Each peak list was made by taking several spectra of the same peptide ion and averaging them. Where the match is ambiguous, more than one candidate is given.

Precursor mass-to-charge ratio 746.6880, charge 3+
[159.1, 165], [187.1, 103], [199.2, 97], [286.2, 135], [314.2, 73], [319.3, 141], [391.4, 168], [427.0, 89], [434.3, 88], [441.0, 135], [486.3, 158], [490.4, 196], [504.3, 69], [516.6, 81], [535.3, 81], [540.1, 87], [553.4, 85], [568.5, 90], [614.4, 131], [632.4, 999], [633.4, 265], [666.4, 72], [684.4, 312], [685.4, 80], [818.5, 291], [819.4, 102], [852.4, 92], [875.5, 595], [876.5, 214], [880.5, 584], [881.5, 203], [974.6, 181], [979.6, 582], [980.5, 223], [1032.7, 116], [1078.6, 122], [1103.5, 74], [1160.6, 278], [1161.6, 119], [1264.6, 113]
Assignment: SVGHGDMPVVVGEVGWPTDGDK (0.99)
Mods: none
Formula: C97H148N26O33S
Monoisotopic mass: 2237.0423 Da
Bond coverage: 15 of 21
Fragment annotation: [(159.1, "W immonium"), (187.1, "b2"), (319.3, "y3"), (391.4, "b8 2+"), (434.3, "y4"), (441.0, "b9 2+"), (490.4, "b10 2+"), (535.3, "y5"), (540.1, "b11 2+"), (553.4, "b6"), (568.5, "b12 2+"), (614.4, "y6-H2O"), (632.4, "y6"), (633.4, "y6 iso1"), (666.4, "b7-H2O"), (684.4, "b7"), (685.4, "b7 iso1"), (818.5, "y7"), (819.4, "y7 iso1"), (852.4, "b17 2+ or a9"), (875.5, "y8"), (876.5, "y8 iso1"), (880.5, "b9"), (881.5, "b9 iso1"), (974.6, "y9"), (979.6, "b10"), (980.5, "b10 iso1"), (1078.6, "b11"), (1103.5, "y10"), (1160.6, "y11"), (1161.6, "y11 iso1"), (1264.6, "b13")]

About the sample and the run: The origin of the sample is Zea mays. These are HCD spectra. Expect fragment mass errors of up to 0.5 m/z.